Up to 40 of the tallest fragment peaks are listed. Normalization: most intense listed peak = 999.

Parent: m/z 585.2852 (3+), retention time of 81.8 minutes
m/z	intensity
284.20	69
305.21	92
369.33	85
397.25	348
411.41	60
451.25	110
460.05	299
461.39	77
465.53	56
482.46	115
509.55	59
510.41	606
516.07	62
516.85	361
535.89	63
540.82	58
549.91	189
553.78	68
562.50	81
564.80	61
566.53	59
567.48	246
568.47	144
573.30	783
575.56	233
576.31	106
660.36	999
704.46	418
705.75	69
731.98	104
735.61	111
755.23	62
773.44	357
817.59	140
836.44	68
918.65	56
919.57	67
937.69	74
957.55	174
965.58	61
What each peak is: 461.39 [y4]; 575.56 [y5 +N]; 704.46 [y6 +E]; 817.59 [y7 +L]; 918.65 [y8 +T]; 460.05 [y8 2+]; 510.41 [y9 2+ +T]; 735.61 [b6]; 836.44 [b7 +T]; 937.69 [b8 +T]; 731.98 [y13-H2O 2+]; 919.57 [b8-H2O]; 516.85 [b9-H2O 2+]
Best candidate: LC(+57.02)FNEATTLENSNLK
Certainty: 0.90
Also possible: -
Modified residues: carbamidomethylation on C2
Calculated monoisotopic mass: 1752.8352 Da
Error: -0.8 ppm
Protein match: Inosose isomerase (iolI, P42419)
Position in protein: 3-17
Observed mass: 1752.834 Da

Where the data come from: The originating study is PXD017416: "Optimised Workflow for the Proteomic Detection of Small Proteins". The sample derives from Bacillus subtilis subsp. subtilis str. 168. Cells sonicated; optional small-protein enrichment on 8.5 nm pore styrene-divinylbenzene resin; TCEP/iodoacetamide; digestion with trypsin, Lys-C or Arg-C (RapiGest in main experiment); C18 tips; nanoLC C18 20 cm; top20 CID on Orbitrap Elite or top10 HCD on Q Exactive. Digestion of the proteins employed trypsin. The experiment used CID for fragmentation. Fragment m/z values are accurate only to about 0.5.